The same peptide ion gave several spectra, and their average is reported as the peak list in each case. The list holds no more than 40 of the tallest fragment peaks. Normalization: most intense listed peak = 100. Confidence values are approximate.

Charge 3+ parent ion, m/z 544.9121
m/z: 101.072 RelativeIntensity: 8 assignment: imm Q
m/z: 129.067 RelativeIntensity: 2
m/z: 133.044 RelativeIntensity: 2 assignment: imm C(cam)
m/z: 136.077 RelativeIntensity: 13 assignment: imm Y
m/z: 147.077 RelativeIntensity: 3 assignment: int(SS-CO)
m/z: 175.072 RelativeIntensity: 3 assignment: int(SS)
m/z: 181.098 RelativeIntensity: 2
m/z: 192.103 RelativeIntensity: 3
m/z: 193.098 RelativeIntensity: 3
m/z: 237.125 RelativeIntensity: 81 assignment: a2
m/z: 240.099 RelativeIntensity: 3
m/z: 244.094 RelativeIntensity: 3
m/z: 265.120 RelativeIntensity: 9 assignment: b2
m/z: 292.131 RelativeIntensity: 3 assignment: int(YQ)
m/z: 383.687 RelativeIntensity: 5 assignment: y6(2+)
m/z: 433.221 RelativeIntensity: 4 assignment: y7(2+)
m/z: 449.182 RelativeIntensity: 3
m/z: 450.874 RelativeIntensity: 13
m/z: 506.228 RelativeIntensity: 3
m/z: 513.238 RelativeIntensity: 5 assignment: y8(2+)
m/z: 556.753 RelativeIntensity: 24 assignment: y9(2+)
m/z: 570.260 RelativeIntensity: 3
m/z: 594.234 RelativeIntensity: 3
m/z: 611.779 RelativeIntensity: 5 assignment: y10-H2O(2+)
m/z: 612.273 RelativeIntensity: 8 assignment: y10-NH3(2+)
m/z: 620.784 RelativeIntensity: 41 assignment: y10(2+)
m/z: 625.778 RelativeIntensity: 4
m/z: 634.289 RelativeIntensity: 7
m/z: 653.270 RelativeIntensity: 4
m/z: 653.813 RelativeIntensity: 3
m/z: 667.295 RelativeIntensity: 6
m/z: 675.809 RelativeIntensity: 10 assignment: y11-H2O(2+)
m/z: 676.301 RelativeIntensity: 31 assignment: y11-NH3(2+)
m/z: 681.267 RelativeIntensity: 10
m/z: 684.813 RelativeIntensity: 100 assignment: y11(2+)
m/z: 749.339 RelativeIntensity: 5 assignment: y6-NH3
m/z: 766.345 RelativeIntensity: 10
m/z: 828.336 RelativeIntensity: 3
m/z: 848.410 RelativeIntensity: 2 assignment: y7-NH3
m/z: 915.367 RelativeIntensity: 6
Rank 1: TYQQSC(cam)VSSC(cam)RRT 0.99
Calculated monoisotopic mass: 1631.7144 Da; From protein: Keratin-associated protein 11-1 (KRTAP11-1, Q8IUC1); Protein's organism: Homo sapiens

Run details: The sample was obtained from Homo sapiens. Acquired with HCD fragmentation.